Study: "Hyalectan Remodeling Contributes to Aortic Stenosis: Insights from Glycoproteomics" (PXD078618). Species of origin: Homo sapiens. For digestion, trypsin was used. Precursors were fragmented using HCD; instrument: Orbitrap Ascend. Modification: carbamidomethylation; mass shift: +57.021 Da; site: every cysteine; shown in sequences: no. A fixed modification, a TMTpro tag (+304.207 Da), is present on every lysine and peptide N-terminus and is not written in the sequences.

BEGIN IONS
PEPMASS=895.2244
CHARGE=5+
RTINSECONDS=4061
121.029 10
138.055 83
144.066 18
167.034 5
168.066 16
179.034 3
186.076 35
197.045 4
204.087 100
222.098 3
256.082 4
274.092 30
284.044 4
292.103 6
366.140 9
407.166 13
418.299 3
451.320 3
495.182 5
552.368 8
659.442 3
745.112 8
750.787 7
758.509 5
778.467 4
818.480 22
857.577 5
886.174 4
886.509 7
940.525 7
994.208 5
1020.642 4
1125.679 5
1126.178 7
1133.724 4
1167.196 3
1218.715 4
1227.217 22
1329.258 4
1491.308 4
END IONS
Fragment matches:
m/z 138.055: oxonium HexNAc fragment
m/z 144.066: oxonium HexNAc fragment
m/z 168.066: oxonium HexNAc-2H2O
m/z 186.076: oxonium HexNAc-H2O
m/z 204.087: oxonium HexNAc
m/z 274.092: oxonium NeuAc-H2O
m/z 292.103: oxonium NeuAc
m/z 366.140: oxonium HexHexNAc
m/z 418.299: b1+
m/z 451.320: y1+
m/z 552.368: y2+
m/z 659.442: b3+
m/z 750.787: Y0+++
m/z 758.509: b4+
m/z 818.480: Y1+++
m/z 857.577: b5+
m/z 886.174: Y2+++
m/z 886.509: Y2+++ isotope
m/z 994.208: Y4+++
m/z 1020.642: b6+
m/z 1125.679: Y0++
m/z 1126.178: Y0++ isotope
m/z 1133.724: b7+
m/z 1227.217: Y1++
First choice: LLQVVYLHSNNITK with an N-glycan of about 2222 Da, composition not settled (prob. 90%)
Precursor neutral mass: 4471.086 Da